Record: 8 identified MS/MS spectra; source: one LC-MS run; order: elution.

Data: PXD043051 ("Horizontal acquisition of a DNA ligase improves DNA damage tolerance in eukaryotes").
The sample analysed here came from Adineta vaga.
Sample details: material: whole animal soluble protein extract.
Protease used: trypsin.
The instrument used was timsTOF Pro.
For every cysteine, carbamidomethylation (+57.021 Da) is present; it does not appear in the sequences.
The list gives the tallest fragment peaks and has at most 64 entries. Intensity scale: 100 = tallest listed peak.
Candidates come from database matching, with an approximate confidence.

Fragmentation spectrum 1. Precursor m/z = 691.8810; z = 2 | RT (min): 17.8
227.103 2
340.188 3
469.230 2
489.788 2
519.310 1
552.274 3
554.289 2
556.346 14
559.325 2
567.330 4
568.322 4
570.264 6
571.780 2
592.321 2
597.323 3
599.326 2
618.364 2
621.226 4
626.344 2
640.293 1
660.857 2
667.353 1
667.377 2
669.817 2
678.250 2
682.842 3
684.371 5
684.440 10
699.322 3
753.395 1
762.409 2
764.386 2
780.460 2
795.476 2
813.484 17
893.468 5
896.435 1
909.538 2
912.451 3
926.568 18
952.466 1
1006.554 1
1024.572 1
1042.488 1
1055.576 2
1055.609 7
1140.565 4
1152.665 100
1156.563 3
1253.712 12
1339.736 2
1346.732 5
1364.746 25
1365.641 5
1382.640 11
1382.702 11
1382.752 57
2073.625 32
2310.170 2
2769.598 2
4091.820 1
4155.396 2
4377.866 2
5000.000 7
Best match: ETPELEKPQAIK
Assignment confidence: confident
Runners-up: none close
Marked peaks: 227.103 int PE, 340.188 int PEL, 469.230 int PELE, 556.346 y5, 568.322 y10-NH3²⁺, 597.323 int PELEK, 684.440 y6, 699.322 b6, 795.476 y7-H2O, 813.484 y7, 909.538 y8-NH3, 926.568 y8, 1055.609 y9, 1152.665 y10, 1253.712 y11, 1382.752 precursor

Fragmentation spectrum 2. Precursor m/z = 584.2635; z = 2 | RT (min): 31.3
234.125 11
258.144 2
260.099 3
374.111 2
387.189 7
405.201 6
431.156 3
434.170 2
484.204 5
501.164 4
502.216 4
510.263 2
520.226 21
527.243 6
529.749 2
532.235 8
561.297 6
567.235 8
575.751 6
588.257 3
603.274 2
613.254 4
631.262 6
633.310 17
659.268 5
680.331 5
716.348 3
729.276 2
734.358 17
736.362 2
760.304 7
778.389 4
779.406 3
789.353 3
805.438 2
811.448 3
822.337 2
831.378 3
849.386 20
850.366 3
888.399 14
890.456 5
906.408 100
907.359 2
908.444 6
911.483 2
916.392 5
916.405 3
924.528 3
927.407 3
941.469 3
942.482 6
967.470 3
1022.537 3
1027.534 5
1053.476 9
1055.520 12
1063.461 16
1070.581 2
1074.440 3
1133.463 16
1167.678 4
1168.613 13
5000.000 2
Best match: NFGDTLDEEK
Assignment confidence: confident
Runners-up: none close
Marked peaks: 234.125 a2, 258.144 y2-H2O, 387.189 y3-H2O, 405.201 y3, 434.170 b4, 502.216 y4-H2O, 520.226 y4, 527.243 y9²⁺, 575.751 precursor-NH3²⁺, 633.310 y5, 716.348 y6-H2O, 734.358 y6, 831.378 y7-H2O, 849.386 y7, 888.399 y8-H2O, 906.408 y8, 1053.476 y9

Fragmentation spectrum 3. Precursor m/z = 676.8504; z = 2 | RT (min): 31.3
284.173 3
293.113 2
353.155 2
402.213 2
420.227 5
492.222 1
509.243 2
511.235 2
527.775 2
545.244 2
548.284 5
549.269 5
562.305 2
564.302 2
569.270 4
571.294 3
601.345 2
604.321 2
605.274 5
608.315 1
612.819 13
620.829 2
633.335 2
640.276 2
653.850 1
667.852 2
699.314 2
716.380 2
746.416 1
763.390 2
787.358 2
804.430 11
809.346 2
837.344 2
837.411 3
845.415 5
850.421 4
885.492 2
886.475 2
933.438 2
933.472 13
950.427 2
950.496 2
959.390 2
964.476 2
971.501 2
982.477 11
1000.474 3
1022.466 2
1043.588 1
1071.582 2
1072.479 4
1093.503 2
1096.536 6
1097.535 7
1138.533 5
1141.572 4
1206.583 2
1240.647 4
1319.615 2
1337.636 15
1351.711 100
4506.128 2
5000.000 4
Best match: GAKYEEICAAIK
Assignment confidence: confident
Runners-up: none close
Marked peaks: 402.213 b4-H2O, 420.227 b4, 549.269 b5, 562.305 y5, 612.819 y10²⁺, 667.852 precursor-H2O²⁺, 804.430 y7, 933.472 y8, 1022.466 b9, 1093.503 b10, 1096.536 y9, 1097.535 y9 iso1, 1206.583 b11

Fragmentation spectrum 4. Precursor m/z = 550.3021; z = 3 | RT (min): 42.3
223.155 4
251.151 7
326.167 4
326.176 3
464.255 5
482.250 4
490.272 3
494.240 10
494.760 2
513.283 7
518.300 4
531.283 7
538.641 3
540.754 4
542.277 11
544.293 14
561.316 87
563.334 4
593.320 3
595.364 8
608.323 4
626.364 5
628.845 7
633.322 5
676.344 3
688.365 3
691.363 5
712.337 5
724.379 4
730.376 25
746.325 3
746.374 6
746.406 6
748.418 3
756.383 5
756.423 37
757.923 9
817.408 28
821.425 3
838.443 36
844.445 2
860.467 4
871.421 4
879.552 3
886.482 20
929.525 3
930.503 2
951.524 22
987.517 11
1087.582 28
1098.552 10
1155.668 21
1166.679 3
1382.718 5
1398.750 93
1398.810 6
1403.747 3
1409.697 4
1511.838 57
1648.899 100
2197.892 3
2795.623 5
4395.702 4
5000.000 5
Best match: NIHELRPLDPAFAR
Assignment confidence: confident
Runners-up: none close
Marked peaks: 494.240 b4, 513.283 y9-NH3²⁺, 544.293 precursor-H2O³⁺, 561.316 y5, 593.320 b10²⁺, 628.845 b11²⁺, 676.344 y6, 746.406 b6-NH3, 860.467 b7, 886.482 y8, 1155.668 y10, 1403.747 b12, 1648.899 precursor

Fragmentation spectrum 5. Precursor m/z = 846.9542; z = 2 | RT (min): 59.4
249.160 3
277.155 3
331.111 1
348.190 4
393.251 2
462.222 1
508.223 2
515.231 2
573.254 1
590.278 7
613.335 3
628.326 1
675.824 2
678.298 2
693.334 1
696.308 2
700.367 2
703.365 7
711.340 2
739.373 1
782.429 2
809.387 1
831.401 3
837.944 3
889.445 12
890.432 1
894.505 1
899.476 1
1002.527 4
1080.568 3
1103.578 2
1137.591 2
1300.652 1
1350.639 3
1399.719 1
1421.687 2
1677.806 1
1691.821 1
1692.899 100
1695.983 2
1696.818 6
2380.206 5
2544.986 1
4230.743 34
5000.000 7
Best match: ERVPEALVADGYVFK
Assignment confidence: fairly confident
Runners-up: none close
Marked peaks: 277.155 y2-NH3, 393.251 y3, 613.335 y5, 700.367 b13²⁺, 711.340 y6-NH3, 782.429 y14²⁺, 837.944 precursor-H2O²⁺, 894.505 b8, 1080.568 b10, 1137.591 b11, 1300.652 b12, 1399.719 b13, 1692.899 precursor

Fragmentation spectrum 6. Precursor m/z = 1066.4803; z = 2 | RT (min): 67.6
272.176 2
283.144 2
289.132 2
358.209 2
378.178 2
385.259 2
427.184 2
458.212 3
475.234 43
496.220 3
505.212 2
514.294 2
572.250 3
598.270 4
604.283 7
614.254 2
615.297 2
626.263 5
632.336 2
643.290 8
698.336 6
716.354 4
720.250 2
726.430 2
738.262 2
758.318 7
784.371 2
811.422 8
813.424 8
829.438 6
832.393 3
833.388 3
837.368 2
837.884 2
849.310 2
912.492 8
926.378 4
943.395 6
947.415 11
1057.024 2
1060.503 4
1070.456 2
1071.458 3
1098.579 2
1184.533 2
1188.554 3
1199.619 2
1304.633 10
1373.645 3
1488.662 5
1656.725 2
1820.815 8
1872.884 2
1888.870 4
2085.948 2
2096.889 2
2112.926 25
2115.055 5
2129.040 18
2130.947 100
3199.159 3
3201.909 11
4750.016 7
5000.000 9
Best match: FYFNSDGQLIDDLEPACK
Assignment confidence: fairly confident
Runners-up: none close
Marked peaks: 283.144 a2, 289.132 y2-H2O, 378.178 y3, 458.212 b3, 475.234 y4, 572.250 b4, 604.283 y5, 832.393 y7, 837.884 y15²⁺, 947.415 y8, 1060.503 y9, 1656.725 y15-H2O

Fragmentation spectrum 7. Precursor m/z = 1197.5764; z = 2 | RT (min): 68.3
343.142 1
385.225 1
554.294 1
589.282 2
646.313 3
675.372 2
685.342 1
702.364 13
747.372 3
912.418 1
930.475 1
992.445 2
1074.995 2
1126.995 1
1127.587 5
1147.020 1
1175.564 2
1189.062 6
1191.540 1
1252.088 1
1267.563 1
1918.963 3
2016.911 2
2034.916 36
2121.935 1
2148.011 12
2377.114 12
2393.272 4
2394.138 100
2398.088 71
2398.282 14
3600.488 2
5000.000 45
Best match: VFLPNMPTNISTSNMSEQQQK
Assignment confidence: fairly confident
Runners-up: none close
Marked peaks: 343.142 int PNM, 554.294 b5-NH3, 685.342 b6-NH3, 702.364 b6, 747.372 y6, 912.418 y16²⁺, 992.445 y8, 1127.587 b10, 1189.062 precursor-NH3²⁺, 1267.563 y11, 2016.911 y18-H2O, 2034.916 y18, 2148.011 y19, 2394.138 precursor

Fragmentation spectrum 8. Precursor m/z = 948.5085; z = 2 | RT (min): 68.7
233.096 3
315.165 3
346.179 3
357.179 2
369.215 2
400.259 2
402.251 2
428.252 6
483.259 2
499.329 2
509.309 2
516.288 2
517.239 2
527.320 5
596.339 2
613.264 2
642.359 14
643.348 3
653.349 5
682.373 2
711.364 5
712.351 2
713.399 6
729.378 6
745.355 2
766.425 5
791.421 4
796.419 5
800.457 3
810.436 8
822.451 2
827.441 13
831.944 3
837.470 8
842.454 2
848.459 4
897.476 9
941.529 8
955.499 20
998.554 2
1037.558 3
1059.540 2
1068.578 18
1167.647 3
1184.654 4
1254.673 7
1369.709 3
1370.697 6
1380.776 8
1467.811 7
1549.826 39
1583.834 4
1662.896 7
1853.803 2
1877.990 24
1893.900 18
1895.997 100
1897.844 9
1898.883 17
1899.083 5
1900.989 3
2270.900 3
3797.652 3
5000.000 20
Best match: EALDSPVSFLALHNQVR
Assignment confidence: fairly confident
Runners-up: none close
Marked peaks: 402.251 y3, 516.288 y4, 642.359 y11²⁺, 653.349 y5, 682.373 y12-NH3²⁺, 712.351 b7, 766.425 y6, 837.470 y7, 848.459 y15²⁺, 1059.540 b10, 1167.647 y10-NH3, 1184.654 y10, 1380.776 y12, 1467.811 y13, 1895.997 precursor